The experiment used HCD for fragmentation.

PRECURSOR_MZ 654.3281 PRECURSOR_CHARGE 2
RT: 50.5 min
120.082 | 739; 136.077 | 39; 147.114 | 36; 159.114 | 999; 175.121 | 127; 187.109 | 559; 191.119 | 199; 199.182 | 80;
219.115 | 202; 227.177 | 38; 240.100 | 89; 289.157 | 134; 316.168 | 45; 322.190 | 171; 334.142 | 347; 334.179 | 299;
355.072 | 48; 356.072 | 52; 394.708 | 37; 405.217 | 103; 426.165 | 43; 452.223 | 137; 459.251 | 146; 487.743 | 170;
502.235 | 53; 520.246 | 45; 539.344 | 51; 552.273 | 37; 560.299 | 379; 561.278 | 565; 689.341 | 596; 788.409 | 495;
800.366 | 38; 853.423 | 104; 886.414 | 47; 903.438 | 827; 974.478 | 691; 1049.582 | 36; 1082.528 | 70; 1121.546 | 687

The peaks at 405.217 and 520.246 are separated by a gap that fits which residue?
The step is 115.029; aspartate (D) has residue mass 115.027 and matches it.

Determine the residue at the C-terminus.
It is arginine (R).

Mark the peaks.
y1 +R at 175.121, y2 +F at 322.190, y3 +H at 459.251, y4 +T at 560.299, y5 +E at 689.341, y6 +V at 788.409, y6^2+ at 394.708, y7 +D at 903.438, y7^2+ at 452.223, y8 +A at 974.478, y8^2+ at 487.743, y9 +F at 1121.546, y9^2+ at 561.278, b2 +SV at 187.109, b3 +F at 334.179, b4 +A at 405.217, b5 +D at 520.246, y7-17 at 886.414, y9-18^2+ at 552.273, b3-18 at 316.168, b5-18 at 502.235, a2 at 159.114, int FA-28 at 191.119, int FA at 219.115, int FAD at 334.142, imm F at 120.082

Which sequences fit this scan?
SVFADVETHFR (near certain)

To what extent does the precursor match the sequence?
m/z calculated: 654.3226. Resulting error: +8.4 ppm.

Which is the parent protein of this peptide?
Zinc finger protein 280A (ZNF280A, P59817), residues 404 to 414; the same sequence is also encoded elsewhere (other genes: 1).

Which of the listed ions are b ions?
b2, b3, b4 and b5.